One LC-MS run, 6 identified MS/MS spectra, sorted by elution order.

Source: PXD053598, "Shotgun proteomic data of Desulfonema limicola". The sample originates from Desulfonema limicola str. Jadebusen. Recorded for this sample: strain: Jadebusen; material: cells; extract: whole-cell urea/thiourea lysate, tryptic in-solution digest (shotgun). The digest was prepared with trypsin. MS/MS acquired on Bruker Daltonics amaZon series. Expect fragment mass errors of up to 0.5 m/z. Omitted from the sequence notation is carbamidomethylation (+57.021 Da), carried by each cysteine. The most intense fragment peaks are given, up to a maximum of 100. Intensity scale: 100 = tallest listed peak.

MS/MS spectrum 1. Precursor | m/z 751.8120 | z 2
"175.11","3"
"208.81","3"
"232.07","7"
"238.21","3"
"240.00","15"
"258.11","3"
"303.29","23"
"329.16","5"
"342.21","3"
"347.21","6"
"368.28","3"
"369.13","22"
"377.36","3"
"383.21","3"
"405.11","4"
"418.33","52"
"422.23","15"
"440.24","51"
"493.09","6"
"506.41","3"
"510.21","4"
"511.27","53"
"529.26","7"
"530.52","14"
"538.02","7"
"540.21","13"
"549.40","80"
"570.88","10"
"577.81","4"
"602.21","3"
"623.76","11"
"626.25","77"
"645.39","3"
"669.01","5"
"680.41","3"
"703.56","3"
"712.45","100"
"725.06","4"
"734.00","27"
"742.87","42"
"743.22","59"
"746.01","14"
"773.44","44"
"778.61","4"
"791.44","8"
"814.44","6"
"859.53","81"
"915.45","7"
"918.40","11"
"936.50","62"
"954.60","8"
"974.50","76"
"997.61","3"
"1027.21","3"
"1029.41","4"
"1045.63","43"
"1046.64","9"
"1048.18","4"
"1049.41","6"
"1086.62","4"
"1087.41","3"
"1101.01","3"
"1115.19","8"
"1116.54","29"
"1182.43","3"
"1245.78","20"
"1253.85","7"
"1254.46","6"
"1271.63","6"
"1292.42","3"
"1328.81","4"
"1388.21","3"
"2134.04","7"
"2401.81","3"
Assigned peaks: 175.11 = y1 +R, 303.29 = y3 +AG, 418.33 = y4 +D, 549.40 = y5 +M, 712.45 = y6 +Y, 859.53 = y7 +F, 974.50 = y8 +D, 1045.63 = y9 +A, 1116.54 = y10 +A, 1245.78 = y11 +E, 623.76 = y11++, 258.11 = b2 +EQ, 529.26 = b5 +EAA, 791.44 = b7 +DF, 954.60 = b8 +Y, 1271.63 = b11 +MDA, 1328.81 = b12 +G, 369.13 = b3-H2O, 440.24 = b4-H2O, 511.27 = b5-H2O, 773.44 = b7-H2O, 936.50 = b8-H2O, 1182.43 = b10-H2O, 1254.46 = b11-NH3, 743.22 = prec-H2O++, 1046.64 = y9 13C
Ranked matches: {"EQEAADFYMDAGR": 0.99}

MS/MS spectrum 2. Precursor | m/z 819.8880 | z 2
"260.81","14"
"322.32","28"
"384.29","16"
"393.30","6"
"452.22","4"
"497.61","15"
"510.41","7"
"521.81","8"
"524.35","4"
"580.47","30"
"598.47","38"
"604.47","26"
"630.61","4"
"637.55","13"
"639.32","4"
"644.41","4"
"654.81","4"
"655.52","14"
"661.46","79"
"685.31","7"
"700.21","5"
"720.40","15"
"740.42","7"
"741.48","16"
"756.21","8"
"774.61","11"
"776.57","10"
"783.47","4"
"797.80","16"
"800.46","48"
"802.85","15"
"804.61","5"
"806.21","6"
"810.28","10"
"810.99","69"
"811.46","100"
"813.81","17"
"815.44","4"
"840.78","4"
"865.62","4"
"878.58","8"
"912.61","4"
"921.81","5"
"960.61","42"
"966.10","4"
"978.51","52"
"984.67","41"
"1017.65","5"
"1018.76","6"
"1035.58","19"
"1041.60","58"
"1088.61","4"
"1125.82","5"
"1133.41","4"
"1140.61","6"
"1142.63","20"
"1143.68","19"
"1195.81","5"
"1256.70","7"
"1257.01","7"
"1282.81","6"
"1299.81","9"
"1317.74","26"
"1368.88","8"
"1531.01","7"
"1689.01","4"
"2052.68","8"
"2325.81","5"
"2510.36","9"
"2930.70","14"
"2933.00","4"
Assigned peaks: 322.32 = y2 +FR, 393.30 = y3 +A, 604.47 = y5 +PN, 661.46 = y6 +G, 984.67 = y8 +YC, 1041.60 = y9 +G, 1142.63 = y10 +T, 1368.88 = y12 +LL, 720.40 = y13++ +A, 756.21 = y14++ +A, 384.29 = b5, 497.61 = b6 +L, 598.47 = b7 +T, 655.52 = b8 +G, 978.51 = b10 +YC, 1035.58 = b11 +G, 1317.74 = b14 +PNA, 644.41 = y6-NH3, 804.61 = y7-NH3, 580.47 = b7-H2O, 637.55 = b8-H2O, 800.46 = b9-H2O, 960.61 = b10-H2O, 1017.65 = b11-H2O, 1299.81 = b14-H2O, 810.99 = prec-H2O++
Ranked matches: {"GAAALLTGYCGPNAFR": 0.99}

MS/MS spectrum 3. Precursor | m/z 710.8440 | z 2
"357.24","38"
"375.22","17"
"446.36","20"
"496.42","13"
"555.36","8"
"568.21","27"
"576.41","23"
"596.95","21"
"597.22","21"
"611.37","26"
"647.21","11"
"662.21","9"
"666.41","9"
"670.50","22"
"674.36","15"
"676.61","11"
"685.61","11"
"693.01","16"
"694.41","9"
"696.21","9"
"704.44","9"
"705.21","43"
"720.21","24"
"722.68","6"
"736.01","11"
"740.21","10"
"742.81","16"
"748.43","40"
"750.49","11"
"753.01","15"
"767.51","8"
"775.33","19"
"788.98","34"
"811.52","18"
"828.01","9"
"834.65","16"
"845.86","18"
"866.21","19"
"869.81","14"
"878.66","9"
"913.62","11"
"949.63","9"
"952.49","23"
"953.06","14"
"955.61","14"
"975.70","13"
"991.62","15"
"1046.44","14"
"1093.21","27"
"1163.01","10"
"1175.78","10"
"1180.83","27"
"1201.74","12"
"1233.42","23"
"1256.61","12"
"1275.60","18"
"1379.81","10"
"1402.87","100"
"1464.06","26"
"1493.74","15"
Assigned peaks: 375.22 = y3 +EVK, 446.36 = y4 +A, 878.66 = y8, 949.63 = y9 +A, 596.95 = y11++ +QD, 357.24 = b3 +DLQ, 674.36 = b6 +DAM, 775.33 = b7 +T, 1046.44 = b10 +SLA, 1256.61 = b12-H2O
Ranked matches: {"DLQDAMTSLAEVK": 0.90}

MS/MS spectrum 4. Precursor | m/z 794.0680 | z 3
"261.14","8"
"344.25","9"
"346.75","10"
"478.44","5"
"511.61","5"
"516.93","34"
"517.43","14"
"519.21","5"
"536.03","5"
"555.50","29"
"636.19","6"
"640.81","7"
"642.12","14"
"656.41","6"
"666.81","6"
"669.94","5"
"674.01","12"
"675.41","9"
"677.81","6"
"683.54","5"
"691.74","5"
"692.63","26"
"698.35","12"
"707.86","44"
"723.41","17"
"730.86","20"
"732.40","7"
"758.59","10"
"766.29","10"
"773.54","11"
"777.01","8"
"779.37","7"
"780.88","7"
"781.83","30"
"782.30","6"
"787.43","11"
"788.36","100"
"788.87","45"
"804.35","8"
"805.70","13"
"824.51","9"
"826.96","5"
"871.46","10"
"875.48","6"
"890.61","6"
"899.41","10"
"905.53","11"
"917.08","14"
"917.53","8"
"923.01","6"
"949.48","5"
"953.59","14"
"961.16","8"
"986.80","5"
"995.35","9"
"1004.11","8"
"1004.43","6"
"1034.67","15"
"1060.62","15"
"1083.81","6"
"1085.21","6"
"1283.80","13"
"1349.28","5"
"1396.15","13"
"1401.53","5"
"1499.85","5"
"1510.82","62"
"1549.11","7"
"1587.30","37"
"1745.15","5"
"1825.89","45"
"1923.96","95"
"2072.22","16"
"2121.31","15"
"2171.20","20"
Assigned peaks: 555.50 = y5, 692.63 = y6 +H, 805.70 = y7 +I, 516.93 = y9++ +NI, 1396.15 = y12 +FTD, 698.35 = y12++, 917.08 = y16++, 1004.11 = y18++ +SS, 669.94 = y18+++, 1060.62 = y19++ +I, 707.86 = y19+++, 261.14 = b2 +IF, 871.46 = b8, 1825.89 = b16, 642.12 = b17+++ +P, 995.35 = y18-H2O++
Ranked matches: {"IFISSGEHNFTDNIIHPVLAR": 0.90}

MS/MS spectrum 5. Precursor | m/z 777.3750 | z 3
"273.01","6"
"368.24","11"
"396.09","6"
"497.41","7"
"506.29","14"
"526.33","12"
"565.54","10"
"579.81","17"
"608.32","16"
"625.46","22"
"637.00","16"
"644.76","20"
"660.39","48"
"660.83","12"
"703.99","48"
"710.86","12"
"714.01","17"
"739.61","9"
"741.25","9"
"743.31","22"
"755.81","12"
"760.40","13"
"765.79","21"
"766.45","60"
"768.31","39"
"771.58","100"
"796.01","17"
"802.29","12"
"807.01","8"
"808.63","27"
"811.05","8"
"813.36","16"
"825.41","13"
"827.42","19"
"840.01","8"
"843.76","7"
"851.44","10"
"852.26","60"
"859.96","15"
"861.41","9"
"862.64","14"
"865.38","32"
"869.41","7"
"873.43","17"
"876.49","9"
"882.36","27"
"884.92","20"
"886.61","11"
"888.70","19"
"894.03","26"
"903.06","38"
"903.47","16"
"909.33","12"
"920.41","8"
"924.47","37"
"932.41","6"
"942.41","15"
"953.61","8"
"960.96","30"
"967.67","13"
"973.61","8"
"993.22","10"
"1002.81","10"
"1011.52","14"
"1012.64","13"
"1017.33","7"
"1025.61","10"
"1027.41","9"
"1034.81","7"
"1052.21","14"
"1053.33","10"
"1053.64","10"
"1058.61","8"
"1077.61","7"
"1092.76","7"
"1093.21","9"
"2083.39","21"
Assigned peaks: 526.33 = y4, 827.42 = y7 +LTS, 924.47 = y8 +P, 1011.52 = y9 +S, 506.29 = y9++, 579.81 = y10++ +F, 637.00 = y12++ +GG, 909.33 = y17++, 1052.21 = y20++ +GDL, 1058.61 = b10, 660.39 = b13++ +GGF, 703.99 = b14++ +S, 903.06 = b18++, 1092.76 = b21++ +FMT, 497.41 = y9-H2O++, 843.76 = y16-H2O++, 743.31 = b15-H2O++, 894.03 = b18-H2O++, 967.67 = b19-H2O++, 608.32 = y11++ or b6-H2O, 771.58 = prec-H2O+++
Ranked matches: {"VQGDLIMMGIGGFSPLTSFMTK": 0.99}

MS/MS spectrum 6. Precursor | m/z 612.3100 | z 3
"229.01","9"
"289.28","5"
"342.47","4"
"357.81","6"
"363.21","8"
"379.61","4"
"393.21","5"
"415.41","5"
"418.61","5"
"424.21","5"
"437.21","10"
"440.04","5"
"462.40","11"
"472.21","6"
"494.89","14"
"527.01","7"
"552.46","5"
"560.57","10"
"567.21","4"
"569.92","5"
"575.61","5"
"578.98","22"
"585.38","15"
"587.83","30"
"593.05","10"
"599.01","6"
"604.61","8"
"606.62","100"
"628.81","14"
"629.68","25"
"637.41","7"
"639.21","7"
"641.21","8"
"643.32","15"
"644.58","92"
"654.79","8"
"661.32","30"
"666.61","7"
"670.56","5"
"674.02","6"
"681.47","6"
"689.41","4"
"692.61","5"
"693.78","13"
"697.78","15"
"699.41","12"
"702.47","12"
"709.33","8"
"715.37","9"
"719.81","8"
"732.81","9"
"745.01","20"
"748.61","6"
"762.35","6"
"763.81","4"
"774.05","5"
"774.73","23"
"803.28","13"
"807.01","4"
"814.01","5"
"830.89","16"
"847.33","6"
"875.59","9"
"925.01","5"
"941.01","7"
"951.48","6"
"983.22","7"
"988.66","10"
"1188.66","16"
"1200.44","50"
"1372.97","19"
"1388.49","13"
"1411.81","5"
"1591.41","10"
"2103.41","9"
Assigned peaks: 289.28 = y2 +NR, 661.32 = y5 +NEE, 847.33 = y7 +DA, 424.21 = y7++, 762.35 = b6, 875.59 = b7 +L, 988.66 = b8 +L, 494.89 = b8++, 552.46 = b9++ +D, 587.83 = b10++ +A, 644.58 = b11++ +N, 709.33 = b12++ +E, 774.05 = b13++ +E, 830.89 = b14++ +N, 643.32 = y5-H2O, 715.37 = y6-NH3, 415.41 = y7-H2O++, 578.98 = b10-H2O++, 393.21 = a3, 606.62 = prec-H2O+++
Ranked matches: {"CFIVELLLDANEENR": 0.99}